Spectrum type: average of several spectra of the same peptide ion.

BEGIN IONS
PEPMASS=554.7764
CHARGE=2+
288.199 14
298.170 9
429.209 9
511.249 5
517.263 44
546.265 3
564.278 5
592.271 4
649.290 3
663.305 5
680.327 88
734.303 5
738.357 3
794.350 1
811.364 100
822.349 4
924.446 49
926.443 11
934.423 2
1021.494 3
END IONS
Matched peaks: 288.199 [y2]; 517.263 [y5]; 680.327 [y6]; 811.364 [y7]; 924.446 [y8]; 1021.494 [y9]; 511.249 [y9++]; 298.170 [b3]; 429.209 [b4]; 592.271 [b5]; 649.290 [b6]; 934.423 [b9]; 663.305 [y6-NH3]; 564.278 [a5]
Sequences that fit:
1. SPLMYGGDLR: high, 99%
Modifications: none | Theoretical neutral mass: 1107.5383 Da | Cleavages seen: 8 of 9 | Order not fixed by the main ion series: G7-D8

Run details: organism=Zea mays. Fragmentation by CID.